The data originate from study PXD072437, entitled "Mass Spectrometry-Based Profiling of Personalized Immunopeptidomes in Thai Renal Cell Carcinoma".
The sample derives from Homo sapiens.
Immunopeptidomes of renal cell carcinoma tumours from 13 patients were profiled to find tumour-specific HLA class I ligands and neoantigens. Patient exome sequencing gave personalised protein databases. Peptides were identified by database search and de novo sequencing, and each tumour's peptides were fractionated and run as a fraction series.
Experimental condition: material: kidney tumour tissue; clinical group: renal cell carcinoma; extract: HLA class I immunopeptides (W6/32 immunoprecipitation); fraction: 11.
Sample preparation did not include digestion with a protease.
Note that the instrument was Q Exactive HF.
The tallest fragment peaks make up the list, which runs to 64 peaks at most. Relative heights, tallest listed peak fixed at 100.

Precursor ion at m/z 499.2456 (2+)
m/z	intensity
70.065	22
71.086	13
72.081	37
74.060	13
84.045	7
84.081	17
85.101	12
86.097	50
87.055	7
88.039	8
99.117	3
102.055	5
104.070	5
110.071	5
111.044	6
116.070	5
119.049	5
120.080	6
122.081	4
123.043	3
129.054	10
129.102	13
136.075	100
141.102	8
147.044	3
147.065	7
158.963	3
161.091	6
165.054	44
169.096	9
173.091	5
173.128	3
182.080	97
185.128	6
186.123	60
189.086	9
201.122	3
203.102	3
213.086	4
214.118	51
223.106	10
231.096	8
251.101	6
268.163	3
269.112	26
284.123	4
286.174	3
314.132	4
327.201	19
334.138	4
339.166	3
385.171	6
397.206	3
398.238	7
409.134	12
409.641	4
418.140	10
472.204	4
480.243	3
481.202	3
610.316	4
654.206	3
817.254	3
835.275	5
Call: NVIATETSY
Confidence in the match: almost certain
Mods: none
Elemental formula: C43H68N10O17
Error: +0.3 ppm
Explained intensity: 64%
Cleavages seen: 5 of 8
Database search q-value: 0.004
Source protein: Desmoglein-2 (DSG2, Q14126)
Observed mass: 996.477 Da
Fragment annotation:
70.065	22	?
71.086	13	?
72.081	37	imm V
74.060	13	imm T
84.045	7	imm E-H2O
84.081	17	?
85.101	12	?
86.097	50	imm L/I
87.055	7	a1+
88.039	8	?
99.117	3	?
102.055	5	imm E
104.070	5	?
110.071	5	?
111.044	6	?
116.070	5	?
119.049	5	?
120.080	6	?
122.081	4	?
123.043	3	?
129.054	10	?
129.102	13	?
136.075	100	imm Y
141.102	8	?
147.044	3	?
147.065	7	?
158.963	3	?
161.091	6	int(TS-CO)
165.054	44	?
169.096	9	?
173.091	5	int(AT)
173.128	3	?
182.080	97	y1+
185.128	6	int(IA)
186.123	60	a2+
189.086	9	int(TS)
201.122	3	?
203.102	3	int(TE-CO)
213.086	4	int(TE-H2O)
214.118	51	b2+
223.106	10	?
231.096	8	int(TE)
251.101	6	y2-H2O+
268.163	3	int(IAT-H2O)
269.112	26	y2+
284.123	4	?
286.174	3	int(IAT)
314.132	4	?
327.201	19	b3+
334.138	4	?
339.166	3	?
385.171	6	?
397.206	3	?
398.238	7	b4+
409.134	12	?
409.641	4	?
418.140	10	?
472.204	4	?
480.243	3	?
481.202	3	?
610.316	4	b6-H2O+
654.206	3	?
817.254	3	?
835.275	5	?